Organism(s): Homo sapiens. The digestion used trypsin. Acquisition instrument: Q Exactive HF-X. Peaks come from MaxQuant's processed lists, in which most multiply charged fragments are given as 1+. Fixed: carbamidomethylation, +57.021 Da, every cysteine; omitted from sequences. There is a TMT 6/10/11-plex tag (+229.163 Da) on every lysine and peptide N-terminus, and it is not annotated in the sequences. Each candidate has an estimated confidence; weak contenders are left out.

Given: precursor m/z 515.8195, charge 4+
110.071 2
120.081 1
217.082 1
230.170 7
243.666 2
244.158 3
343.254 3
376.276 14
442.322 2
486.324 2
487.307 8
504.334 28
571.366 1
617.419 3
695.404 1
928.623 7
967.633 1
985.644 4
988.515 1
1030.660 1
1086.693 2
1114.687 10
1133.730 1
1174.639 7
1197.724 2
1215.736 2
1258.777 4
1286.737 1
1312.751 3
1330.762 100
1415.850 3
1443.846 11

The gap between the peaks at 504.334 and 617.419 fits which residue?
The separation is 113.085, consistent with leucine or isoleucine (L/I) at residue mass 113.084.

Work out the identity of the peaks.
* 217.082 = internal-TD
* 230.170 = intact tag
* 244.158 = y2-NH3^2
* 343.254 = b1
* 376.276 = y1
* 442.322 = b2
* 486.324 = y2-H2O
* 487.307 = y2-NH3
* 504.334 = y2
* 571.366 = b3
* 617.419 = y3
* 928.623 = b4
* 967.633 = b5-H2O
* 985.644 = b5
* 1086.693 = a6
* 1114.687 = b6
* 1197.724 = b7-H2O
* 1215.736 = b7
* 1312.751 = b8-H2O
* 1330.762 = b8
* 1415.850 = a9
* 1443.846 = b9

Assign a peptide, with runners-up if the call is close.
#1 LVEKGETDLIQK (99%)

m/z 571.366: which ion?
For m/z 571.366, the assignment is b3: the first 3 residues (LVE), charge 1+.

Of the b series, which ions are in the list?
b1, b2, b3, b4, b5, b6, b7, b8 and b9.

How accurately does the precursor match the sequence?
We calculate m/z 515.8197, so the error is -0.4 ppm.

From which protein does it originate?
Leucine-rich PPR motif-containing protein, mitochondrial (LRPPRC, P42704), residues 865 to 876.